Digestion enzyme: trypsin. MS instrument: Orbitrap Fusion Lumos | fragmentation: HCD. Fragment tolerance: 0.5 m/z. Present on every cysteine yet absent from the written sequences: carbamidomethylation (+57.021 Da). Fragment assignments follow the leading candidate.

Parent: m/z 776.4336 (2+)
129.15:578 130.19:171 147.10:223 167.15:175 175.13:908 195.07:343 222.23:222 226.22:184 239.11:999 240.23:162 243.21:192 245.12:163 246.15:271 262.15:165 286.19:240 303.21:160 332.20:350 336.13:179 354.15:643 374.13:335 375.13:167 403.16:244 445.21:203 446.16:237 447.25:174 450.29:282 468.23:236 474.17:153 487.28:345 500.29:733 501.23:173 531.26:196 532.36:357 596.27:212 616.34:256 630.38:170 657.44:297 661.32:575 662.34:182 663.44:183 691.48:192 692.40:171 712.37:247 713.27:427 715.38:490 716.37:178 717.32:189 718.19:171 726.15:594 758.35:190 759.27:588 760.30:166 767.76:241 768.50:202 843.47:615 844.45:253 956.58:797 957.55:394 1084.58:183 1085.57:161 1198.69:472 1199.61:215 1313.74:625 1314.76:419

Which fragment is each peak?
175.13 -> y1 +R | 303.21 -> y2 +K | 487.28 -> y4 +AI | 616.34 -> y5 +E | 715.38 -> y6 +V | 843.47 -> y7 +Q | 956.58 -> y8 +L | 1084.58 -> y9 +K | 1198.69 -> y10 +N | 1313.74 -> y11 +D | 657.44 -> y11(2+) | 726.15 -> y12(2+) +H | 239.11 -> b2 +TH | 354.15 -> b3 +D | 468.23 -> b4 +N | 596.27 -> b5 +K | 286.19 -> y2-NH3 | 336.13 -> b3-H2O | 450.29 -> b4-H2O | 716.37 -> y6+i | 844.45 -> y7+i | 957.55 -> y8+i | 1199.61 -> y10+i | 1314.76 -> y11+i

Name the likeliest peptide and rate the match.
THDNKLQVEAIKR
Confidence: 99%
Alternatives: none found

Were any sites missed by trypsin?
Cleavage did not occur after K5 and K12; the total is 2.

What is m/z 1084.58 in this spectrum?
Identity of m/z 1084.58: y9 - the last 9 residues (KLQVEAIKR), charge 1+.

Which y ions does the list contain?
y1, y2, y4, y5, y6, y7, y8, y9, y10, y11 and y12.